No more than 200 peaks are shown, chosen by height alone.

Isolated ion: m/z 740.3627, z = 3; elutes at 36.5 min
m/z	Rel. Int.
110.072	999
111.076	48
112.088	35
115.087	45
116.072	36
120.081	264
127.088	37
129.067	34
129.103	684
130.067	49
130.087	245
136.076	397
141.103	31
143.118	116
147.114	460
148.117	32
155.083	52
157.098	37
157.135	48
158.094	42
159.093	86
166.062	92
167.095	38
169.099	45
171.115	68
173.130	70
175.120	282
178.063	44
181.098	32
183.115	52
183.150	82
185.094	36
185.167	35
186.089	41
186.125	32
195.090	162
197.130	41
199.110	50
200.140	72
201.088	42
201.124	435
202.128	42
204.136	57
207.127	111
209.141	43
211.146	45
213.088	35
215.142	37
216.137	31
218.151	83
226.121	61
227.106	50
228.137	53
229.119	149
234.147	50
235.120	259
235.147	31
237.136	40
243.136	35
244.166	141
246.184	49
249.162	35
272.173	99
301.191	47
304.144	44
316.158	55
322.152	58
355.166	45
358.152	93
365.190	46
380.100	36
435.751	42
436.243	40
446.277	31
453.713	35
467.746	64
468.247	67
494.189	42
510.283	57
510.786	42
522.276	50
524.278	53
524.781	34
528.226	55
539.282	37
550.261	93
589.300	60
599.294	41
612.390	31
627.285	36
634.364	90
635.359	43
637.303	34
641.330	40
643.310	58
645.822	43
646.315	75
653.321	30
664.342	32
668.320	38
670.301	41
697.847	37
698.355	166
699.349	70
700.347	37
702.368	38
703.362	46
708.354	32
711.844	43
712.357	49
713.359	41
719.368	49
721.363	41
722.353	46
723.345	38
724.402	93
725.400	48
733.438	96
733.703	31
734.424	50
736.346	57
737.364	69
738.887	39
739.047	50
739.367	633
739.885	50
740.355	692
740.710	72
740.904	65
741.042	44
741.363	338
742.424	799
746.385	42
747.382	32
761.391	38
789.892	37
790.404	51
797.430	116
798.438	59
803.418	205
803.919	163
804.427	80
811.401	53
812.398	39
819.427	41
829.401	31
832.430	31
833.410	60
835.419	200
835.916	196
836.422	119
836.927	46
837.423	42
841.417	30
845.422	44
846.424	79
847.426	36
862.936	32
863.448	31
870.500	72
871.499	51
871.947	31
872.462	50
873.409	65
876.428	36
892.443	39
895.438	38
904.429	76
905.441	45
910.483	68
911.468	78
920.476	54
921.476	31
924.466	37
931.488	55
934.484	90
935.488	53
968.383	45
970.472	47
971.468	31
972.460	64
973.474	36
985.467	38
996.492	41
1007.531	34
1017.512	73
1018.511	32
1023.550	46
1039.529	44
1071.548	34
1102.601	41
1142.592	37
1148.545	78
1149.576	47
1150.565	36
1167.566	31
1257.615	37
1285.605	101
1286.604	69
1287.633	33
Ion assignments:
ion	m/z
Imm-H	110.07
Imm-H iso1	111.08
y1-18	129.10
y1-17	130.09
Imm-Y	136.08
y1	147.11
y1 iso1	148.12
y2-18	200.14
a2	201.12
a2 iso1	202.13
y2	218.15
b2	229.12
y3-64	301.19
internal SPH-18	304.14
b3	316.16
internal SPH	322.15
internal PQE	355.17
y3	365.19
y8^2+	467.75
internal PQEL	468.25
b5	550.26
y5	641.33
b11^2+	643.31
y6	698.36
b12^2+	711.84
internal PQELMH	736.35
b14^2+	789.89
y7	797.43
y7 iso1	798.44
y14-64^2+	803.42
y14-64^2+ iso1	803.92
y14-64^2+ iso2	804.43
y14^2+	835.42
y14^2+ iso1	835.92
y14^2+ iso2	836.42
y14^2+ iso3	836.93
b15^2+	846.42
a8	876.43
y15-17^2+	895.44
b8	904.43
y8	934.48
y8 iso1	935.49
b9	1017.51
b9 iso1	1018.51
y9	1071.55
b10	1148.55
a11	1257.62
b11	1285.61
b11 iso1	1286.60
Sequences that fit:
* DISPHPQELMHHVGLYM[Oxidation]AK: secure, 99%
Mods: oxidation on M17
Calculated monoisotopic mass: 2218.0663 Da
Explained intensity: 39%
Bonds covered: 14 of 18
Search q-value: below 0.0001
Stretches of unproven order: D1-I2, P4-H5, P6-E8

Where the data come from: Peptides were generated by digestion with trypsin. Fragmentation used: HCD.